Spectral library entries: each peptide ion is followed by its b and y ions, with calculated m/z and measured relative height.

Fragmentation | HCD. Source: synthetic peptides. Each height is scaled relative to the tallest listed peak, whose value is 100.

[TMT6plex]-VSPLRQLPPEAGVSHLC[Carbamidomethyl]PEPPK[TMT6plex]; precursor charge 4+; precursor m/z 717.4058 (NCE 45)
237.168 3 y2^2+
285.694 13 y3^2+
329.239 16 b1
350.216 2 y4^2+
376.276 100 y1
391.758 9 b5^2+
416.271 16 b2
455.787 9 b6^2+
473.328 57 y2
512.329 17 b7^2+
560.856 13 b8^2+
570.381 65 y3
609.382 2 b9^2+
626.407 5 b4
673.903 33 b10^2+
699.424 5 y4
709.422 18 b11^2+
737.933 61 b12^2+
782.509 4 b5
787.467 18 b13^2+
796.477 8 y5
830.983 12 b14^2+
910.567 4 b6
956.507 3 y6
1023.651 11 b7
1346.799 2 b10
1474.858 5 b12

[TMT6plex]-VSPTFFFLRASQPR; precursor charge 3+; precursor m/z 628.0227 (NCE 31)
175.119 25 y1
272.172 31 y2
329.239 45 b1
357.704 5 y6^2+
400.230 14 y3
414.246 7 y7^2+
416.271 30 b2
487.262 21 y4
487.780 6 y8^2+
558.299 50 y5
561.314 4 y9^2+
614.371 54 b4
634.849 4 y10^2+
662.884 26 b9^2+
685.372 4 y11^2+
733.899 35 y12^2+
741.919 19 b11^2+
761.440 70 b5
777.415 100 y13^2+
805.948 96 b12^2+
854.475 23 b13^2+
908.508 43 b6
1055.576 17 b7
1168.660 4 b8

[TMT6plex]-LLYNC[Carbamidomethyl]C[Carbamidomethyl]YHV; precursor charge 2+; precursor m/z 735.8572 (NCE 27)
255.145 64 y2
343.254 11 b1
418.208 10 y3
456.338 9 b2
578.239 3 y4
619.402 7 b3
677.318 100 b8^2+
733.445 8 b4
738.270 3 y5
852.313 3 y6
893.475 9 b5
1015.376 3 y7
1053.506 18 b6
1128.460 5 y8
1216.569 44 b7

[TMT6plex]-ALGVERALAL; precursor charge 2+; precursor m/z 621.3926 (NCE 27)
132.102 3 y1
203.139 20 y2
301.207 55 b1
414.291 43 b2
428.266 43 b6^2+
463.785 20 b7^2+
471.313 7 b3
520.327 55 b8^2+
543.361 34 y5
555.845 100 b9^2+
570.381 15 b4
672.404 7 y6
699.424 23 b5
771.472 4 y7
828.494 24 y8
941.578 23 y9

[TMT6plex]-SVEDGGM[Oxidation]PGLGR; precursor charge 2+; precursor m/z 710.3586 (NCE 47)
175.119 83 y1
232.140 24 y2
317.202 100 b1
345.224 11 y3
402.246 7 y4
416.271 43 b2
499.299 80 y5
545.313 31 b3
660.340 60 b4
717.362 19 b5
760.377 1 y8
774.383 77 b6
921.419 5 b7

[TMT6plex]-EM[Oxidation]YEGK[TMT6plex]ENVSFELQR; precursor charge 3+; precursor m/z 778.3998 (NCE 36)
175.119 100 y1
303.178 10 y2
359.213 60 b1
416.262 60 y3
506.248 8 b2
545.304 10 y4
606.820 8 b6^2+
671.342 12 b7^2+
692.373 21 y5
739.912 10 y10^2+
768.423 73 y11^2+
779.405 46 y6
798.354 10 b4
821.413 23 b10^2+
832.944 21 y12^2+
878.473 21 y7
894.948 12 b11^2+
914.476 40 y13^2+
959.469 46 b12^2+
987.993 6 y14^2+
992.516 46 y8
1016.011 10 b13^2+
1080.040 19 b14^2+
1121.559 23 y9
1535.838 4 y11

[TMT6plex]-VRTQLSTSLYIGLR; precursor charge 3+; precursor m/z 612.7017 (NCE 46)
175.119 100 y1
243.174 8 b2^2+
288.203 5 y2
293.697 3 b3^2+
329.239 22 b1
345.224 19 y3
357.727 10 b4^2+
414.269 3 b5^2+
457.785 8 b6^2+
458.309 22 y4
508.309 15 b7^2+
551.825 51 b8^2+
586.387 23 b3
608.367 17 b9^2+
621.372 34 y5
689.898 6 b10^2+
714.446 6 b4
734.456 11 y6
821.488 24 y7
827.530 3 b5
831.493 5 b13^2+
922.536 15 y8
1009.568 24 y9
1015.610 3 b7
1102.642 13 b8
1122.652 10 y10
1215.726 8 b9
1250.710 4 y11

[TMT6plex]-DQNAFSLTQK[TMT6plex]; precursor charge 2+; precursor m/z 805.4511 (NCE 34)
345.197 100 b1
376.276 93 y1
473.256 40 b2
504.334 48 y2
587.299 62 b3
605.382 65 y3
658.336 66 b4
718.466 26 y4
892.436 51 b6
952.567 38 y6
1005.520 30 b7
1023.604 23 y7
1106.568 25 b8
1137.646 20 y8
1234.627 13 b9
1265.705 18 y9

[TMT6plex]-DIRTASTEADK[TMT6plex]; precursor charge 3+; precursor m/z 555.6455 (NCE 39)
246.155 3 y2^2+
307.695 12 b3^2+
345.197 69 b1
346.195 9 y4^2+
358.219 4 b4^2+
376.276 63 y1
393.737 5 b5^2+
437.253 5 b6^2+
458.281 7 b2
487.777 6 b7^2+
491.303 27 y2
526.277 2 y8^2+
552.298 28 b8^2+
562.340 49 y3
587.817 6 b9^2+
604.328 1 y9^2+
614.382 1 b3
645.330 54 b10^2+
660.870 100 y10^2+
691.382 19 y4
792.430 10 y5
879.462 7 y6
950.499 4 y7
1051.547 4 y8
1103.589 2 b8
1289.653 2 b10